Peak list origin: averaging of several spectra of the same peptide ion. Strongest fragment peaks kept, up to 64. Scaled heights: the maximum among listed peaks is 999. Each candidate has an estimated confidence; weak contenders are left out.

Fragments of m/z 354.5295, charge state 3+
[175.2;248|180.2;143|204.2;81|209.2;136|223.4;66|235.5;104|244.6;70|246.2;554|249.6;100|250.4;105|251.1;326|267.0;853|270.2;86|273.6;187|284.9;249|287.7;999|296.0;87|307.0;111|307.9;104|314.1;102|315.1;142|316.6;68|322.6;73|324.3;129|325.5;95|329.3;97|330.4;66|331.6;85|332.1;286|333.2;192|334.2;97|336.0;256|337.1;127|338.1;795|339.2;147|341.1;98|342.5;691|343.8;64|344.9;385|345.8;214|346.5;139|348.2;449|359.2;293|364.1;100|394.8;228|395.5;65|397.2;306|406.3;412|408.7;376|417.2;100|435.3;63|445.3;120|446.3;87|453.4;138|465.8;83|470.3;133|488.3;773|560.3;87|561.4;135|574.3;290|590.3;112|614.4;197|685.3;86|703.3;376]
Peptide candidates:
1. IHPPEEIAR, firm, 99%
Modified residues: none; Formula: C47H76N14O14; Intensity explained: 39%; Bond coverage: 7 of 8; From protein: Sphingolipid C4-hydroxylase sur2 (sur2, O94298); Protein positions: 48-56; Protein's organism: Schizosaccharomyces pombe; Order not fixed by the main ion series: I1-H2
Peak labels: 175.2 is y1, 246.2 is y2, 359.2 is y3, 488.3 is y4, 244.6 is y4++, 406.3 is y7++, 251.1 is b2, 348.2 is b3, 445.3 is b4, 223.4 is b4++, 574.3 is b5, 287.7 is b5++, 703.3 is b6, 408.7 is b7++, 685.3 is b6-H2O, 435.3 is b8-H2O++

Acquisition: The origin of the sample is Schizosaccharomyces pombe. For these spectra the fragmentation method was CID. Fragments were measured at unit resolution, so match them within 0.5 m/z.